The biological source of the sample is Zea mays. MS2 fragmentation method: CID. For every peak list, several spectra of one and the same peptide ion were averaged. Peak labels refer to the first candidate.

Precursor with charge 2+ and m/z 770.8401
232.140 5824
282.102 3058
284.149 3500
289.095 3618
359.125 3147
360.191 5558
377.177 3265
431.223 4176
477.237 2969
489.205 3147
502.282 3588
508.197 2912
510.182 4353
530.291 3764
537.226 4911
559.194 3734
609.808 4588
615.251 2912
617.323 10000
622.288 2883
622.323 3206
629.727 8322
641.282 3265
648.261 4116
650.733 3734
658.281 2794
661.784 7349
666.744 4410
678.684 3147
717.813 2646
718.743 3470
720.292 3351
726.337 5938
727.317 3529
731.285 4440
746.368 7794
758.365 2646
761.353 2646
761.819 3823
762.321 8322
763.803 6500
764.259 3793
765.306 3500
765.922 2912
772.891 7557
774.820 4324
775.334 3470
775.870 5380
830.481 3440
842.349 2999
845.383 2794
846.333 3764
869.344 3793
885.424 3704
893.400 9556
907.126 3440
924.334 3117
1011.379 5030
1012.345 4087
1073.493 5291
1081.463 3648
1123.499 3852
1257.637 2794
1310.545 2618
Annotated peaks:
232.140 → y(2)
360.191 → y(3)
431.223 → y(4)
530.291 → y(5)
617.323 → y(6)
746.368 → y(7)
893.400 → y(8)
661.784 → y(12)++
727.317 → y(13)++
648.261 → b(6)
924.334 → b(8)
1011.379 → b(9)
731.285 → b(7)-CH4SO
761.819 → parent-H2O++
762.321 → parent-NH3++
Ranking:
- SMSVDQM(ox)ESVAQGR - 0.99
Modified residues: oxidation on M7 | Chemical formula: C59H101N19O25S2 | Explained intensity: 32% | Backbone bonds with an ion: 9 of 13